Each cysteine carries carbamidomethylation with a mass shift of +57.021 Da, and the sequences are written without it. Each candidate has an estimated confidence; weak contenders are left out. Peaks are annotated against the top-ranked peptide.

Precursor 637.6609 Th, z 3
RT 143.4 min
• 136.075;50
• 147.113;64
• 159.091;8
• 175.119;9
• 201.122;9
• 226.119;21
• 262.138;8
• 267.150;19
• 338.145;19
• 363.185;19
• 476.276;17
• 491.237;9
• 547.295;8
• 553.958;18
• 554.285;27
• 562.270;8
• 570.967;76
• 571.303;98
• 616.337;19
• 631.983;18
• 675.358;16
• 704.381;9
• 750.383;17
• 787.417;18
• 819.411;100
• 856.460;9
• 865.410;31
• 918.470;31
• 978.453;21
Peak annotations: 819.411 y7, 571.303 y15+++ M+1, 570.967 y15+++, 147.113 y1, 918.470 y8, 865.410 b8, 363.185 y3, 338.145 b3, 787.417 y14++, 631.983 precursor-NH3+++, 750.383 b7, 476.276 y4, 704.381 y6, 262.138 y2
Possible sequences: {"AEHGLELDKVDIDLTDK": "99%"}
Mods: none
Molecular formula: C82H135N21O31
Explained intensity: 68%
Cleavages seen: 11 of 16
From protein: Ubiquinol--cytochrome c reductase, cytochrome c1 (petC, Q88N93)
Residues: 20-36
Protein's organism: Pseudomonas putida
Measured neutral mass: 1909.961 Da
Cleavage: one end was not made by the enzyme

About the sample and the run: Taxon: Pseudomonas putida KT2440. Sample details: strain: PaW85 (KT2440 isogenic); material: whole cells; genotype: truA deletion; medium: M9 glucose + casamino acids; time: mid-log phase. The proteins underwent trypsin digestion. Source instrument: LTQ Orbitrap XL.